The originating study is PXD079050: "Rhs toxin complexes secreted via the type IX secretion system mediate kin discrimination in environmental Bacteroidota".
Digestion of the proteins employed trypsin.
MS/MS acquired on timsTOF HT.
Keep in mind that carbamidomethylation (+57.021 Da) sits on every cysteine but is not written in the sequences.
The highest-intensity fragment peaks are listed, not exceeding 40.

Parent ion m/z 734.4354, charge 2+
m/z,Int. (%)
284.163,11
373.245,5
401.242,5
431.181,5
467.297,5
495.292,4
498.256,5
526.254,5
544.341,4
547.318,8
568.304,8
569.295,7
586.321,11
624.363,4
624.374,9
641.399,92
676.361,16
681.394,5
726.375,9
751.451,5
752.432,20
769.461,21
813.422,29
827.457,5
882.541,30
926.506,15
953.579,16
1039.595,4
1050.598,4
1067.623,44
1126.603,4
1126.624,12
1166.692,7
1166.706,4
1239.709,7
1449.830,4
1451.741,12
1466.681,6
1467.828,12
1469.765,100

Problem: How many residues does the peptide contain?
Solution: Residues: 14.

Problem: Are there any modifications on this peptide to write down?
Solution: No.

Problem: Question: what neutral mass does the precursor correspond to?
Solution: The neutral mass is 1466.856 Da, from (m/z − 1.00728) × 2.

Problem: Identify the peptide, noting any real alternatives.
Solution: STLVNALQPGLNLK, probability 99%

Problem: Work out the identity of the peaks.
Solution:
- b3-H2O, 284.163
- a4, 373.245
- b4, 401.242
- internal PGLNL, 495.292
- b5-NH3, 498.256
- y5, 544.341
- b6-NH3, 569.295
- b6, 586.321
- y6-NH3, 624.374
- y6, 641.399
- b7-H2O, 681.394
- y7-NH3, 752.432
- y7, 769.461
- b8, 827.457
- y8, 882.541
- y9, 953.579
- y10-NH3, 1050.598
- y10, 1067.623
- y11, 1166.692